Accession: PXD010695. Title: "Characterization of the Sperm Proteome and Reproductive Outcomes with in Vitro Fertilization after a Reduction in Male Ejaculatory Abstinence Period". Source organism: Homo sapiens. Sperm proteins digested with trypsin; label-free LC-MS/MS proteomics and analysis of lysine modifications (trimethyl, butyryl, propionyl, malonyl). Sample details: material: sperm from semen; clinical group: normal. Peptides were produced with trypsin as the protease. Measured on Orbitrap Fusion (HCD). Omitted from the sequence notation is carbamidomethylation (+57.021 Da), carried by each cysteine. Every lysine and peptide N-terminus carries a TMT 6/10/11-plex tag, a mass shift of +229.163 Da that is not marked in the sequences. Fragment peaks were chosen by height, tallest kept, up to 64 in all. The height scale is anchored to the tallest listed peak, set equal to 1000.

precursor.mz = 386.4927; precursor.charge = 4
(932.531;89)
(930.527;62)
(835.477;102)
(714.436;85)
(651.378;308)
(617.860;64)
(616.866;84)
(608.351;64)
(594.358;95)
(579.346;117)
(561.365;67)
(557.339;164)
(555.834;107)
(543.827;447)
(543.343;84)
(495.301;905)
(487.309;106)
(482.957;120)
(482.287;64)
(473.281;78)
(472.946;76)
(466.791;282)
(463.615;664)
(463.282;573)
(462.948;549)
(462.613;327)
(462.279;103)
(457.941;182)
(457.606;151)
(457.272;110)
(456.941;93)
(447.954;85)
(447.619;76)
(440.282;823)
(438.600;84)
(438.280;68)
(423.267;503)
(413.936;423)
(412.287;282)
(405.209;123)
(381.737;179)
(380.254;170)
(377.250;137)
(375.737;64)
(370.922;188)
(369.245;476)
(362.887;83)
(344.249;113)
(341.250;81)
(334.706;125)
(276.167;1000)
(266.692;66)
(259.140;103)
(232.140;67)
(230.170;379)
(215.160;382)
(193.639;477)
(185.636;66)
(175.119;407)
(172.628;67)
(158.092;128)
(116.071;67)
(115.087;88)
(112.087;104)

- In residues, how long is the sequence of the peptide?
  Residues: 10.

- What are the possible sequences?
  RAPGGIKETR [confident, 99%]

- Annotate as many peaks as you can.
  112.087 (immonium R-NH3), 158.092 (y1-NH3), 175.119 (y1), 193.639 (b1²⁺), 230.170 (intact tag), 259.140 (y2-NH3), 276.167 (y2), 334.706 (b5²⁺), 362.887 (y8³⁺), 380.254 (b7³⁺), 381.737 (y4²⁺), 405.209 (y3), 423.267 (b8³⁺), 438.280 (y5²⁺), 440.282 (b2-NH3), 466.791 (y6²⁺), 487.309 (internal-KE), 495.301 (y7²⁺), 543.827 (y8²⁺), 561.365 (b7-NH3²⁺), 579.346 (y9²⁺), 594.358 (b4-NH3), 651.378 (b5-NH3)

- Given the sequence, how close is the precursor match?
  Theory gives m/z 386.4925; the error is then +0.6 ppm.

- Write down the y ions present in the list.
  y1, y2, y3, y4, y5, y6, y7, y8 and y9.

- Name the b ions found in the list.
  b1, b5, b7 and b8.

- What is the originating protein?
  Myeloid leukemia factor 1 (MLF1, P58340), residues 132 to 141.